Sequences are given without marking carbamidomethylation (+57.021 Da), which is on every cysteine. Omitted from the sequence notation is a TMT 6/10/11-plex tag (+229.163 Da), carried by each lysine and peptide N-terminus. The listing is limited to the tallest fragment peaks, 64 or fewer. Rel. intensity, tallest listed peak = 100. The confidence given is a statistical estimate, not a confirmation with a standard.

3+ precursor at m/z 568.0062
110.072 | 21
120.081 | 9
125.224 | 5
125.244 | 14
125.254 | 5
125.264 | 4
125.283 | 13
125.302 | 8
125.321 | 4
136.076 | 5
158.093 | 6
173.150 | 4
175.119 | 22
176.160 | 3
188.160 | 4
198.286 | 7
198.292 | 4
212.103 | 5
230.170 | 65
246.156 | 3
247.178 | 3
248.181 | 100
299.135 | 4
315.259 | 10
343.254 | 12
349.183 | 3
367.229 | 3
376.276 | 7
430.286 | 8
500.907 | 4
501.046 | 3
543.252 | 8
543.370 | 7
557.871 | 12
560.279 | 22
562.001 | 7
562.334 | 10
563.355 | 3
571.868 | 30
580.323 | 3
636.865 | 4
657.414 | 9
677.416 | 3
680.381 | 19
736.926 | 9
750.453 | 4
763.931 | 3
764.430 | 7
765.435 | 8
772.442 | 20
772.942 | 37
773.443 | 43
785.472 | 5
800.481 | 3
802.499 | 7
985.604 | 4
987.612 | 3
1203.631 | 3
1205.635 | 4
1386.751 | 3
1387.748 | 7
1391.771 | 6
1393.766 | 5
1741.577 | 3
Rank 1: ISLNQKPNSSR
Estimated confidence: 99%
Could also be: -
Formula: C67[13C]8H130N20[15N]2O22; Precursor error: +1.7 ppm; Bonds covered: 8 of 10; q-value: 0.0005; Protein's organism: Gadus morhua; Measured neutral mass: 1700.997 Da; Order not fixed by the main ion series: P7-N8
Annotation: 158.093 -> y(1)-NH3, 175.119 -> y(1), 230.170 -> cleaved tag, 299.135 -> int PNS, 315.259 -> a(1), 343.254 -> b(1), 349.183 -> y(3), 430.286 -> b(2), 543.252 -> y(5)-NH3, 543.370 -> b(3), 560.279 -> y(5), 562.001 -> precursor-H2O+++, 562.334 -> precursor-NH3+++, 563.355 -> b(6)-NH3++, 571.868 -> b(6)++, 580.323 -> y(8)++, 636.865 -> y(9)++, 657.414 -> b(4), 677.416 -> b(8)++, 680.381 -> y(10)++, 785.472 -> b(5)

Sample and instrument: The sample was sourced from Gadus morhua. Juvenile male Atlantic cod were injected with the Ppar agonists WY-14,643 or GW501516 at low and high dose, or with solvent control. Liver proteomics with TMT 10-plex labelling was used to study effects on lipid metabolism. Conditions of this sample: material: liver. Cleavage enzyme: trypsin. Acquisition: HCD on Q Exactive.